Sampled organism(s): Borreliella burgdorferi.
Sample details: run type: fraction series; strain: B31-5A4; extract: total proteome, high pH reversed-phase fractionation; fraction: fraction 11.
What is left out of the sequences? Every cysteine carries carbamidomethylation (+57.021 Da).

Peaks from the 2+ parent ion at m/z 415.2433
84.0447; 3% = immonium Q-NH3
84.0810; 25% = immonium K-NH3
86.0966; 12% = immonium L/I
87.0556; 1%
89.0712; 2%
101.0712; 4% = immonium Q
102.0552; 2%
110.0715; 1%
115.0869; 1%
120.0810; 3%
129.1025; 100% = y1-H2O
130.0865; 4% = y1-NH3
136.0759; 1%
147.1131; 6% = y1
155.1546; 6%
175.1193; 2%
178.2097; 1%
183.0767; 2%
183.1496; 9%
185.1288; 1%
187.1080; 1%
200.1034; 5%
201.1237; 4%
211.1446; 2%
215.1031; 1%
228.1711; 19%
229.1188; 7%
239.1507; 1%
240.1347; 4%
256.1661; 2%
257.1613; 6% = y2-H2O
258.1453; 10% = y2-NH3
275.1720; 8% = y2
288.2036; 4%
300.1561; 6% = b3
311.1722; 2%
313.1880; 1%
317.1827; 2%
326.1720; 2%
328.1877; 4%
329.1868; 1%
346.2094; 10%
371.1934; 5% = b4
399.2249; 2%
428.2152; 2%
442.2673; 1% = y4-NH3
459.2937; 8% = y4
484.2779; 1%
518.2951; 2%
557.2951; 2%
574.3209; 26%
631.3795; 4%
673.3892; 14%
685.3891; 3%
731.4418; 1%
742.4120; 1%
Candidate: N(deam)AIAALQK
Posterior probability: 0.95
Other contenders: nothing close
PTMs: deamidation on N1
Precursor mass error: +1.8 ppm